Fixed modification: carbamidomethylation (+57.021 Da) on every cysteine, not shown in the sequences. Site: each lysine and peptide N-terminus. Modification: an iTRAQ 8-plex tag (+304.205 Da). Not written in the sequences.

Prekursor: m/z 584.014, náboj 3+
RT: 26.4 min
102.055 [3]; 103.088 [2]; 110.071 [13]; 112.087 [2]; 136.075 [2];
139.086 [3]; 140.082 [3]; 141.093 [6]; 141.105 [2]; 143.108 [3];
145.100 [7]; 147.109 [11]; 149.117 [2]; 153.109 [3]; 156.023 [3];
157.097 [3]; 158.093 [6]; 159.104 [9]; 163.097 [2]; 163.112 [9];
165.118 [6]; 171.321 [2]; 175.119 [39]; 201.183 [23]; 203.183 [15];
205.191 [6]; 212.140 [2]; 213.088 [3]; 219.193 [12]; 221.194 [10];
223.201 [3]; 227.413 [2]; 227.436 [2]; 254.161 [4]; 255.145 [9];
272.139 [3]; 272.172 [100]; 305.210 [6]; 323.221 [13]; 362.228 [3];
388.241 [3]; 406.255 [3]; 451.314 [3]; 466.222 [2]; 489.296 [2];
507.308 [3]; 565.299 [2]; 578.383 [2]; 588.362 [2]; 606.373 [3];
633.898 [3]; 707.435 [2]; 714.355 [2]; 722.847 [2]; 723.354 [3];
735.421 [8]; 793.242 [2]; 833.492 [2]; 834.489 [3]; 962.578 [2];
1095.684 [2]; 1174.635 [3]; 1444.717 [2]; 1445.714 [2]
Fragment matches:
  102.055 imm(E)
  112.087 imm(R-NH3)
  158.093 y1-NH3
  175.119 y1
  213.088 int. PD
  254.161 y2-H2O
  255.145 y2-NH3
  272.172 y2
  489.296 b2-H2O
  507.308 b2
  578.383 a3
  588.362 b3-H2O
  606.373 b3
  633.898 b6++
  735.421 b4
  834.489 b5
Call: TTVEVKPDPR (high, 99%)
Mods: only the fixed ones; Bonds covered: 7 of 9; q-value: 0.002; Measured neutral mass: 1749.020 Da; Residues the ladder does not order: T1-T2, P7-D8

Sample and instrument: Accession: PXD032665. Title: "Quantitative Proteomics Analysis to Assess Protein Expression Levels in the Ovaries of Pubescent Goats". The specimen is from Capra hircus. Conditions of this sample: strain: Anhui white goat; material: ovary; itraq mix: prepubertal and pubertal ovaries. Digest: trypsin. Instrument | Q Exactive HF.